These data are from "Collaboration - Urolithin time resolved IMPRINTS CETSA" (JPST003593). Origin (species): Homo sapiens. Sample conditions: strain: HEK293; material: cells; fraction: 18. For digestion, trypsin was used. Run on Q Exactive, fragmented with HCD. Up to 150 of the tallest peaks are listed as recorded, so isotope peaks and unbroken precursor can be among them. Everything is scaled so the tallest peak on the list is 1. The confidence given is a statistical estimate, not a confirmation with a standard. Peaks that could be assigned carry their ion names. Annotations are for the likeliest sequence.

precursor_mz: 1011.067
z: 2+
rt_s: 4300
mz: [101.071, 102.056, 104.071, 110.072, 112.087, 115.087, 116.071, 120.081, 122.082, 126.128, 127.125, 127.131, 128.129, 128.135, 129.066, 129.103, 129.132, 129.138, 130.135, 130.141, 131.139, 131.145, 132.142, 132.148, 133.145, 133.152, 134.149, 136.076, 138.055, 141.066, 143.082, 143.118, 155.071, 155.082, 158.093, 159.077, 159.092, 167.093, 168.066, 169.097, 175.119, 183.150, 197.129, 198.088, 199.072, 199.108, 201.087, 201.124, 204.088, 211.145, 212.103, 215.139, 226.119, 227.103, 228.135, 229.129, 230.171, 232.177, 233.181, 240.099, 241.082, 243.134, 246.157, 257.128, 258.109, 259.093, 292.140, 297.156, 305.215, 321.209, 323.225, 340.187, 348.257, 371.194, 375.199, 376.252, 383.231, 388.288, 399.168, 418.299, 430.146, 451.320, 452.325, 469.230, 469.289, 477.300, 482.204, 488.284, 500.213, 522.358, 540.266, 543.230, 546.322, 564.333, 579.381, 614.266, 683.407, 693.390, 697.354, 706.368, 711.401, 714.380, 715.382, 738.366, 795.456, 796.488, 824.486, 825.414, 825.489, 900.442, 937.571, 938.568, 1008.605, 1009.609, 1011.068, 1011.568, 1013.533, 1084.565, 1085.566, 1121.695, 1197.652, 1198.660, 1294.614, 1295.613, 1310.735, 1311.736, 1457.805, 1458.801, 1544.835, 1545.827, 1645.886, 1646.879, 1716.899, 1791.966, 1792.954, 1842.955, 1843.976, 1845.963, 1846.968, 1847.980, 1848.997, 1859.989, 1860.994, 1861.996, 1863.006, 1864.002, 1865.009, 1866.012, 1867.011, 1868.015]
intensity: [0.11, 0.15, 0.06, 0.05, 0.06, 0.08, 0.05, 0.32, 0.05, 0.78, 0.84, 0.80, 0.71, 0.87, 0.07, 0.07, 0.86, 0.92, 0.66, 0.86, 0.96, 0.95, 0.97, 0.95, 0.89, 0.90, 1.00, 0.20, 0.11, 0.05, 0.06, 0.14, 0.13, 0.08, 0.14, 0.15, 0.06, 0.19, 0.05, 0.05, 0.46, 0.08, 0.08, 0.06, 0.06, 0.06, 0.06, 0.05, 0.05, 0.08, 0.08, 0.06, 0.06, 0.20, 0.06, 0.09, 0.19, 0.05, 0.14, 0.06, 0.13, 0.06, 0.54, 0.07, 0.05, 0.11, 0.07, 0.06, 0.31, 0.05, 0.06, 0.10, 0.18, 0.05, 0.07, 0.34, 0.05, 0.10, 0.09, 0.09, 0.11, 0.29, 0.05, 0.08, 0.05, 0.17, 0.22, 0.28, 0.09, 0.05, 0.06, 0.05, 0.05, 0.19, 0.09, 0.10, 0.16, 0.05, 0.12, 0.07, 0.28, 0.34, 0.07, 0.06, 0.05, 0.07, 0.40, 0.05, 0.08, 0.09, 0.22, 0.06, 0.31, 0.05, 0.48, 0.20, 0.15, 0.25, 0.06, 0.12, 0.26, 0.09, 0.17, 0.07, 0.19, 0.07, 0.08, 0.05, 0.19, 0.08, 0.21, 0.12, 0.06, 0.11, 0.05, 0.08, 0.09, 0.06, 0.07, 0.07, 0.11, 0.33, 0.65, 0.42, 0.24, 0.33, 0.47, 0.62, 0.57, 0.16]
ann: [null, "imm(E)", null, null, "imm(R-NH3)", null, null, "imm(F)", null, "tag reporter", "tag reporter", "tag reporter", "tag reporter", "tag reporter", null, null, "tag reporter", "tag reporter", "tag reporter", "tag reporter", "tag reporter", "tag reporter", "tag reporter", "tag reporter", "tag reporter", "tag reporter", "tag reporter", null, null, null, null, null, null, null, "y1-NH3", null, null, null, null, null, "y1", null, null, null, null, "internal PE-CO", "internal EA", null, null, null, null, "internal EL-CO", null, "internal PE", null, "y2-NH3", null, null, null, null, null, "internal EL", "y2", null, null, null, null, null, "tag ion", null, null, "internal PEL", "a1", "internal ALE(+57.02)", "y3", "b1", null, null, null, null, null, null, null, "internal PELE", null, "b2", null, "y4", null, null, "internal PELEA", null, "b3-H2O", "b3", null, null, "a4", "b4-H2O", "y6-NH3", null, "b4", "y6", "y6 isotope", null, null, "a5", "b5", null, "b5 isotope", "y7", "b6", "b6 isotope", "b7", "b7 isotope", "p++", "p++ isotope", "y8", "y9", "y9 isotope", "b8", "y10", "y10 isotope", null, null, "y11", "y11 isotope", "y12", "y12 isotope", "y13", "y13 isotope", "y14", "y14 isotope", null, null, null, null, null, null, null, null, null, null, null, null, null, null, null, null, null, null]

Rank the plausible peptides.
1. (+304.21)-ATSFLLALE(+57.02)PELEAR, probability 90%

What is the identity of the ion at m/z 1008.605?
m/z 1008.605 = b7; the first 7 residues (ATSFLLA), charge 1+.

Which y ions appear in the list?
y1, y2, y3, y4, y6, y7, y8, y9, y10, y11, y12, y13 and y14.

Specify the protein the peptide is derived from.
Dolichyl-diphosphooligosaccharide--protein glycosyltransferase subunit 1 (RPN1, P04843), residues 66 to 80.

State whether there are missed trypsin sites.
None.